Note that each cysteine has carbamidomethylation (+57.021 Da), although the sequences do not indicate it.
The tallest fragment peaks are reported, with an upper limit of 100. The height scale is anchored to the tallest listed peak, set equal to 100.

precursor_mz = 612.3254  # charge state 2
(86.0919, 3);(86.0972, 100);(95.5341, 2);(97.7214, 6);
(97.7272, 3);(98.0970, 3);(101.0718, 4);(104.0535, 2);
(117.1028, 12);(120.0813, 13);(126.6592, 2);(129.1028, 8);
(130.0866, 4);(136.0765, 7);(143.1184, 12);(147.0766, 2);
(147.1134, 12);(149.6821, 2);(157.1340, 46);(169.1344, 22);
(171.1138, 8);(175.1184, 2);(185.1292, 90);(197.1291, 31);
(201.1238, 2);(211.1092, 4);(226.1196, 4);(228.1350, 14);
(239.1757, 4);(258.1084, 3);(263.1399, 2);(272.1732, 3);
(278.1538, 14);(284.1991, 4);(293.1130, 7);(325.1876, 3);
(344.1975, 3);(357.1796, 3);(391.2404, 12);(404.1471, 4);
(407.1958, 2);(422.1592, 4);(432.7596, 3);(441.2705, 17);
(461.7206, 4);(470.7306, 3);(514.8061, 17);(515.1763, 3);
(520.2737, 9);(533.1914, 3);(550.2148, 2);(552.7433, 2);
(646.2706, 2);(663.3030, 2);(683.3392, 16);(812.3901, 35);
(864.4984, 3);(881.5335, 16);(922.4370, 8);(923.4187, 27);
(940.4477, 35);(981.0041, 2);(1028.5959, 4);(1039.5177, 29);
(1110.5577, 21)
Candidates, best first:
* IAVQEYEIMK [very strong]
Modifications: none; Elemental formula: C55H90N12O17S; Bonds covered: 9 of 9; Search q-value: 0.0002; Protein match: Protein kinase domain-containing protein (NEMVEDRAFT_v1g205307, A7S1E1); Organism: Nematostella vectensis
Assignments: 86.0972 = Imm-L/I, 101.0718 = Imm-Q, 104.0535 = Imm-M, 129.1028 = y1-H2O+, 130.0866 = y1-NH3+, 136.0765 = Imm-Y, 143.1184 = internal AV-CO, 147.1134 = y1+, 157.1340 = a2+, 171.1138 = internal AV, 185.1292 = b2+, 228.1350 = internal VQ, 258.1084 = internal QE, 278.1538 = y2+, 284.1991 = b3+, 293.1130 = internal EY, 357.1796 = internal VQE, 391.2404 = y3+, 404.1471 = internal EYE-H2O, 422.1592 = internal EYE, 461.7206 = y7-H2O++, 470.7306 = y7++, 520.2737 = y4+, 550.2148 = internal QEYE, 683.3392 = y5+, 812.3901 = y6+, 922.4370 = y7-H2O+, 923.4187 = y7-NH3+, 940.4477 = y7+, 1039.5177 = y8+, 1110.5577 = y9+

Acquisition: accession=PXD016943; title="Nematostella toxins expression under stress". Species sampled: Nematostella vectensis. Recorded for this sample: material: whole polyps (3 females pooled); strain: North Carolina population; treatment: control (20 °C, normal conditions). For digestion, trypsin was used. MS2 spectra: HCD, acquired on Q Exactive.